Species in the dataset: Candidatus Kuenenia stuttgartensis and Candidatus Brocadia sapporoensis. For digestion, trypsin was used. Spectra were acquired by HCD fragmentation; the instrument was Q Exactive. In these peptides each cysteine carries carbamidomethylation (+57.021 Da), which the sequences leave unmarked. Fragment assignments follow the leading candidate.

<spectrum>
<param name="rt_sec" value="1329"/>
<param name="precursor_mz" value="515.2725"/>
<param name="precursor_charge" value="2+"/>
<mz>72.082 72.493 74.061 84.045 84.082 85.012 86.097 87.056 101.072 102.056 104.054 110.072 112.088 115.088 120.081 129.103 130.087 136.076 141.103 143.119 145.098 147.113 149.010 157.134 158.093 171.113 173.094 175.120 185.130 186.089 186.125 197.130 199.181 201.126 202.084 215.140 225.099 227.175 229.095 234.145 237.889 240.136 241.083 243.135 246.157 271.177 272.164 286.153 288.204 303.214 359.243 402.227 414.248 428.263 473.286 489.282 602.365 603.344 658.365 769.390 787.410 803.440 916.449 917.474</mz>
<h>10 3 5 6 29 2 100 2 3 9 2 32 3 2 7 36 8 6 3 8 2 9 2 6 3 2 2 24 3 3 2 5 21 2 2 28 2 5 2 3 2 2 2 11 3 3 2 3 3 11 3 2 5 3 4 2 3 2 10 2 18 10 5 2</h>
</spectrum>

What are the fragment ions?
  175.120 y1
  288.204 y2
  359.243 y3
  473.286 y4
  658.365 y6
  787.410 y7
  916.449 y8
  243.135 b2
  158.093 y1-NH3
  271.177 y2-NH3
  215.140 a2
  157.134 internal AL-CO
  185.130 internal AL
  186.089 internal GQ
  84.045 imm E-H2O
  86.097 imm L/I
  87.056 imm N
  101.072 imm Q
  102.056 imm E
  112.088 imm R-NH3

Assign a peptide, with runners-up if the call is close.
#1 LEEGQNALR - 99%

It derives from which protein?
t-SNARE coiled-coil homology domain-containing protein (KsCSTR_09900, Q1PYV6, Kuenenia stuttgartiensis), residues 55 to 63; the same sequence is also encoded elsewhere (other genes: 1).

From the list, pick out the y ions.
y1, y2, y3, y4, y6, y7 and y8.

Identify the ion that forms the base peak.
The peak at m/z 86.097 belongs to imm L/I, i.e. the immonium ion of leucine or isoleucine.

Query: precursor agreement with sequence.
The deviation from the calculated m/z of 515.2698 is +5.2 ppm.